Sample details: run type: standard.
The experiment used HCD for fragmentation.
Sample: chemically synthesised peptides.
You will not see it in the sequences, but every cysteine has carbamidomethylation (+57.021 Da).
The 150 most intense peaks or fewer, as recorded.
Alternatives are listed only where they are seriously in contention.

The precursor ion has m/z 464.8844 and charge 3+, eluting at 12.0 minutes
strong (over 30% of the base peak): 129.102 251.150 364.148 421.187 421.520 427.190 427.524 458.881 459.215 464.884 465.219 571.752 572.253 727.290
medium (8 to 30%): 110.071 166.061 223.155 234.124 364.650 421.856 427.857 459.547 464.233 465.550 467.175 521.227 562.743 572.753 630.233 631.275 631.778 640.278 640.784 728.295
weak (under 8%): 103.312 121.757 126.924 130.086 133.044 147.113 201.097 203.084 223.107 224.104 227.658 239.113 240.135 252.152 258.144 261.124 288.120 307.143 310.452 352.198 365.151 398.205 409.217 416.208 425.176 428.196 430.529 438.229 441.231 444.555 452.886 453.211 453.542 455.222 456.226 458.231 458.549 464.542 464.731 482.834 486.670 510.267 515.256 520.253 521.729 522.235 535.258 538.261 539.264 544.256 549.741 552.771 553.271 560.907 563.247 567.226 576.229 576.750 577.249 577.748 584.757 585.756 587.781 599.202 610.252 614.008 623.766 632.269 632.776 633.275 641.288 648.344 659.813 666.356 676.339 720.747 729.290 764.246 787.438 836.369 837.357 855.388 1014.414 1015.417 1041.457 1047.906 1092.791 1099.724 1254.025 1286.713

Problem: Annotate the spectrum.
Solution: H immonium (110.07) | y1-H2O (129.10) | y1-NH3 (130.09) | C(cam) immonium (133.04) | y1 (147.11) | a2 (223.16) | internal HT (239.11) | internal EK-H2O (240.14) | b2 (251.15) | b2 13C (252.15) | internal EK (258.14) | internal PY (261.12) | internal TGE (288.12) | y2 (307.14) | b3 (352.20) | y5^2 (364.15) | y5^2 13C (364.65) | y5^2 13C2 (365.15) | b4 (409.22) | internal HTGE (425.18) | y10^3 (427.19) | y10^3 13C (427.52) | y10^3 13C2 (427.86) | b8-NH3^2 (455.22) | prec-H2O^3 (458.88) | prec-H2O^3 13C (459.22) | prec-H2O^3 13C2 (459.55) | prec^3 (464.88) | prec^3 13C (465.22) | prec^3 13C2 (465.55) | y3 (467.18) | a5 (510.27) | b5-H2O (520.25) | y8^2 (521.23) | y8^2 13C (521.73) | y8^2 13C2 (522.24) | b5 (538.26) | b5 13C (539.26) | y9-H2O^2 (562.74) | y9-H2O^2 13C (563.25) | y9^2 (571.75) | y9^2 13C (572.25) | y9^2 13C2 (572.75) | b10^2 (623.77) | y4 (630.23) | y10-H2O^2 (631.28) | y10-H2O^2 13C (631.78) | y10^2 (640.28) | y10^2 13C (640.78) | y10^2 13C2 (641.29) | b6-H2O (648.34) | b6 (666.36) | y5 (727.29) | y5 13C (728.30) | y6 (855.39) | y8 (1041.46)

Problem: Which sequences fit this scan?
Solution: IHTGEKPYCCK (99%)